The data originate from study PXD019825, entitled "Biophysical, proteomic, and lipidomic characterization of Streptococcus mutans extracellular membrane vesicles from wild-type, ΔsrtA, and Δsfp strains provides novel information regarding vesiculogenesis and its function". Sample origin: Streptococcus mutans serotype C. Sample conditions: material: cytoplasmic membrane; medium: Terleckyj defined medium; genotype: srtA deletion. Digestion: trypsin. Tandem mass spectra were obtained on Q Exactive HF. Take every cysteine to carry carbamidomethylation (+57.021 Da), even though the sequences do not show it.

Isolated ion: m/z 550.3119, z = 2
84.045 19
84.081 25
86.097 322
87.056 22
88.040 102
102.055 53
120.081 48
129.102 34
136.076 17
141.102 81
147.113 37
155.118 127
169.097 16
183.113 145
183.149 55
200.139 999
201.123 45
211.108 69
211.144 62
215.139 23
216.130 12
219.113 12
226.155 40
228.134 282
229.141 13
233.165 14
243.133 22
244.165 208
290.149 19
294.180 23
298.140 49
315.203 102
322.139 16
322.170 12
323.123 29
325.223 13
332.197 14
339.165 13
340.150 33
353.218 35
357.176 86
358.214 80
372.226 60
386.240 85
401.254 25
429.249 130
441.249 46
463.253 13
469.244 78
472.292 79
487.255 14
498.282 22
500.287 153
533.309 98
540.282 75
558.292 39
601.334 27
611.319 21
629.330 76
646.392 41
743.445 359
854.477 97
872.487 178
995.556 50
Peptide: NIEPLFAAPK
Estimated confidence: high
Molecular formula: C52H82N12O14
Calculated mass: 1098.6073 Da
Precursor mass error: +1.7 ppm
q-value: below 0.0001
Measured neutral mass: 1098.609 Da
Residues whose order the peaks leave open: N1-I2
Annotation:
imm E-H2O: 84.045
imm K-NH3: 84.081
imm L/I: 86.097
a1: 87.056
imm E: 102.055
imm F: 120.081
y1-H2O: 129.102
int(AP-CO): 141.102
y1: 147.113
int(AP): 169.097
int(PL-CO): 183.149
a2: 200.139
b2-NH3: 211.108
int(PL): 211.144
int(IE-CO): 215.139
int(FA): 219.113
y2-H2O: 226.155
b2: 228.134
int(IE): 243.133
y2: 244.165
int(FAA): 290.149
y3: 315.203
int(LFA): 332.197
b3-H2O: 339.165
b3-NH3: 340.150
b3: 357.176
int(PLF): 358.214
y7²⁺: 372.226
y4: 386.240
int(PLFA): 429.249
int(EPLF): 487.255
int(PLFAA): 500.287
y5: 533.309
y6: 646.392
y7: 743.445
y8-H2O: 854.477
y8: 872.487